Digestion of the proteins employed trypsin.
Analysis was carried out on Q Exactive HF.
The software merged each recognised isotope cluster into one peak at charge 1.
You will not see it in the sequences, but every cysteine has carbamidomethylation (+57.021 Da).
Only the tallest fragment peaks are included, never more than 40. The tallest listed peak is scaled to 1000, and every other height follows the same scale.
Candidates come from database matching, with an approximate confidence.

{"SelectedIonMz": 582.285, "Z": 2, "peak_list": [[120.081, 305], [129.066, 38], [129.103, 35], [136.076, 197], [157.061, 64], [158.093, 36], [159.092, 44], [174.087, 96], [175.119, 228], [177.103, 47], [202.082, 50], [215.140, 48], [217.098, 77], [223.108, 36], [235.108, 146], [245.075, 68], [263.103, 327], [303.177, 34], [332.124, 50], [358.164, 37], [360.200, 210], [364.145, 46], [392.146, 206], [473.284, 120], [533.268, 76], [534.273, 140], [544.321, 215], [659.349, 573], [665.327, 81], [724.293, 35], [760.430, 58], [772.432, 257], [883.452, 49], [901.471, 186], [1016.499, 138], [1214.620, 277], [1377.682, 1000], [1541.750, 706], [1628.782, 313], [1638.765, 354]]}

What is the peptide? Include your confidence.
FDEIDAIGGAR (0.99)

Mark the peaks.
120.081 [immonium F], 129.066 [GA internal], 158.093 [y1-NH3], 175.119 [y1], 235.108 [a2], 245.075 [DE internal], 263.103 [b2], 303.177 [y3], 358.164 [DEI internal], 360.200 [y4], 392.146 [b3], 473.284 [y5], 544.321 [y6], 659.349 [y7], 772.432 [y8], 901.471 [y9], 1016.499 [y10]

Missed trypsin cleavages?
None were missed.

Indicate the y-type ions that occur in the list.
y1, y3, y4, y5, y6, y7, y8, y9 and y10.